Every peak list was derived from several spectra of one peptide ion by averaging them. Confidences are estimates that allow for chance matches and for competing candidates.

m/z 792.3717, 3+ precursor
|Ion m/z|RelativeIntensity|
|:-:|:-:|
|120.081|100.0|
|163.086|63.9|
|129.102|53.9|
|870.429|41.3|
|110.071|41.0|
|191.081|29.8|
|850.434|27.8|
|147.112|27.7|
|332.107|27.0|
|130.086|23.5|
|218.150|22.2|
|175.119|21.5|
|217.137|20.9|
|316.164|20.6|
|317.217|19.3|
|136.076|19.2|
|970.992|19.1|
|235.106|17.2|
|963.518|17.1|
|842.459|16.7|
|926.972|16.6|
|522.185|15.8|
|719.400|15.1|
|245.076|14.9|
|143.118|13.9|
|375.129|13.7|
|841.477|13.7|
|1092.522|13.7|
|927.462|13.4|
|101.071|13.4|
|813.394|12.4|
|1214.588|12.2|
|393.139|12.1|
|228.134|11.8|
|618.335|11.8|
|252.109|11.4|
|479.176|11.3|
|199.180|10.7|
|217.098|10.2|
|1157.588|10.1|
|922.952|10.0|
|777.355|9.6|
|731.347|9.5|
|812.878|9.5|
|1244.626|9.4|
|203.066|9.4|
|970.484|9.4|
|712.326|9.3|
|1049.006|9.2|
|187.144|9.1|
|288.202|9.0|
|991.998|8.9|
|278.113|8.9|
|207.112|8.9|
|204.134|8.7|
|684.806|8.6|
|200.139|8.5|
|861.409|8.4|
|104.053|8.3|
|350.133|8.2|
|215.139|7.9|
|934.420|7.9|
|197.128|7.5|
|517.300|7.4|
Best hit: FSDE[Carboxy]IGGHLMSGHIMTTAEVAK
Match probability: 99%
Calculated mass: 2374.0933 Da
From protein: Riboflavin synthase (ribC, P0AFU8)
Species: Escherichia coli
Stretches of unproven order: F1-S2, H8-M10, G12-H13, A18-E19
What each peak is: immonium M 104.05, immonium H 110.07, immonium F 120.08, y1-H2O 129.10, y1-NH3 130.09, y1 147.11, y2-H2O 200.14, int. SD 203.07, a2 207.11, b2-H2O 217.10, y2 218.15, int. IGG 228.13, b2 235.11, int. GGH 252.11, y3 317.22, b3 350.13, y5 517.30, y6 618.34, y7 719.40, y15 2+ 813.39, y8 850.43, y17-H2O 2+ 861.41, y17 2+ 870.43, y18 2+ 926.97, y18 2+ isotope 927.46, y9 963.52, y11 1157.59, y12 1244.63

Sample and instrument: Species sampled: Escherichia coli. Peptide fragmentation: HCD.